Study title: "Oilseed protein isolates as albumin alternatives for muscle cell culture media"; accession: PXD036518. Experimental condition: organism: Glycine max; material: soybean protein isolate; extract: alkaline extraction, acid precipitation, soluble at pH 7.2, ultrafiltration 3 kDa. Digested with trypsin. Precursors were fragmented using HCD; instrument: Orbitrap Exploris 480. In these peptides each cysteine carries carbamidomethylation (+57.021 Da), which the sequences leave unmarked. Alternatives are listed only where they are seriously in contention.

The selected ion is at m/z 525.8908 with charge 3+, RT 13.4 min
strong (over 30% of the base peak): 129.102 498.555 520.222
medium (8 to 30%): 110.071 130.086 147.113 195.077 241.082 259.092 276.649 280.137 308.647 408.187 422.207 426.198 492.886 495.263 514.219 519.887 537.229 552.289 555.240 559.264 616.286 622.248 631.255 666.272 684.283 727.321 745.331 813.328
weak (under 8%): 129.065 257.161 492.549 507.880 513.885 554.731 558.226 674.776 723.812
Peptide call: EGKEEEEEGHM(ox)QK
How sure: 0.99
Explained intensity: 75%
Cleavages seen: 7 of 12
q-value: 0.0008
Peak annotations: y_1-H2O at 129.102 | precursor-H2O 3+ iso1 at 520.222 | precursor-H2O 3+ at 519.887 | b_6-H2O at 684.283 | imm H at 110.071 | b_5-H2O at 555.240 | y_1 at 147.113 | y_5 2+ at 308.647 | b_4-H2O at 426.198 | y_3 at 422.207 | y_1-NH3 at 130.086 | EE-H2O internal at 241.082 | b_7-H2O at 813.328 | y_10 2+ at 631.255 | y_5 at 616.286 | y_5-CH4SO at 552.289 | y_6 at 745.331 | y_5-CH4SO 2+ at 276.649 | y_10-H2O 2+ at 622.248 | y_4 at 559.264 | y_4 2+ at 280.137 | EE internal at 259.092 | y_6-H2O at 727.321 | y_12 2+ at 723.812 | y_2-H2O at 257.161